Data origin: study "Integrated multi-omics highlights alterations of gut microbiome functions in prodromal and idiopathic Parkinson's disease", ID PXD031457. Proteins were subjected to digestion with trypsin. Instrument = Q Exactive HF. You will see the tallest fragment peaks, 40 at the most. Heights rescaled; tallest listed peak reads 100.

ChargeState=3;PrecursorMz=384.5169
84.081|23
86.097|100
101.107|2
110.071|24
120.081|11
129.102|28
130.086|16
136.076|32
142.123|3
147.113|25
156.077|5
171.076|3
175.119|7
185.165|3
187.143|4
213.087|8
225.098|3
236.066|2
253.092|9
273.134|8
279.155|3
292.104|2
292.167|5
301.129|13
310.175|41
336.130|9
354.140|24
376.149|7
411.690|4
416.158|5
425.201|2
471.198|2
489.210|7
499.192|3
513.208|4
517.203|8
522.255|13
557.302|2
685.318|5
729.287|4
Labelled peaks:
  147.113 y1 +K
  310.175 y2 +Y
  425.201 y3 +D
  522.255 y4 +P
  685.318 y5 +Y
  411.690 y6(2+) +H
  129.102 y1-H2O
  130.086 y1-NH3
  292.167 y2-H2O
  187.143 a2
  213.087 internal PD
  225.098 internal DH-CO
  253.092 internal DH
  273.134 internal HY-CO
  301.129 internal HY
  336.130 internal TDH-H2O
  354.140 internal TDH
  376.149 internal YPD
  416.158 internal DHY
  513.208 internal DHYP
  517.203 internal TDHY
  84.081 imm K-NH3
  86.097 imm L/I
  101.107 imm K
  110.071 imm H
  136.076 imm Y
Best hit: ITDHYPDYK (prob. 0.50) / LTDHYPDYK (prob. 0.50)
These differ only by I and L, which have the same mass.